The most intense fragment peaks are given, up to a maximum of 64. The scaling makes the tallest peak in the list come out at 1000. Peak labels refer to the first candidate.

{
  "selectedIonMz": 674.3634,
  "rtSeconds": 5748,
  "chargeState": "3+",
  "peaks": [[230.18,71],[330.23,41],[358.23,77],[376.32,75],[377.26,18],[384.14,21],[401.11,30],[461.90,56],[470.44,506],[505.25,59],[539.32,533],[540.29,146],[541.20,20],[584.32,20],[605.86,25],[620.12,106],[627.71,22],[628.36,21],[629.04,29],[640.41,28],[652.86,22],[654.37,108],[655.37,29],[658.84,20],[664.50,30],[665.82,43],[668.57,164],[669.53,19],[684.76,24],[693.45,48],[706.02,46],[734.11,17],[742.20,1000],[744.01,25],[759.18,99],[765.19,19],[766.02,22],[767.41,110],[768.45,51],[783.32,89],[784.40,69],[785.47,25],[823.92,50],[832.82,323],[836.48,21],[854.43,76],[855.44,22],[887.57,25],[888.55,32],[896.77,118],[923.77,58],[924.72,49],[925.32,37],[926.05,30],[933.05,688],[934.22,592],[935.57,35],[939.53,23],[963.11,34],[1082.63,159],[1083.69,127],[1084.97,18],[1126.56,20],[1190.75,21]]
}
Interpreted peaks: y1+ at 376.32; y2+ at 539.32; y3+ at 654.37; y4+ at 783.32; y5+ at 939.53; y5++ at 470.44; y10++ at 759.18; y11++ at 832.82; b2+ at 505.25; b4+ at 767.41; b5+ at 854.43; b7+ at 1082.63; b8++ at 620.12; b10++ at 742.20; b5-H2O+ at 836.48; a1+ at 330.23; a3+ at 640.41; y1+ 13C at 377.26; y2+ 13C at 540.29; y3+ 13C at 655.37; b4+ 13C at 768.45; b5+ 13C at 855.44; b7+ 13C at 1083.69
Best candidate: [+229.1629]-QFYVSLDREDYK[+229.1629] (confident, 99%)
Monoisotopic mass: 2020.0671 Da
Precursor error: +0.6 ppm
Intensity explained: 57%
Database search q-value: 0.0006
Protein match: RNA helicase (PAPYR_2619, A0ABQ8UPS0)
Residues: 250-261
Precursor neutral mass: 2020.068 Da
Order not fixed by the main ion series: Y3-V4, L6-D7

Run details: Sampled organism(s): Paratrimastix pyriformis. Protease used: trypsin. Fragmentation by CID; spectra measured on Orbitrap Fusion. Fragment masses are of low resolution, good to about 0.5 m/z.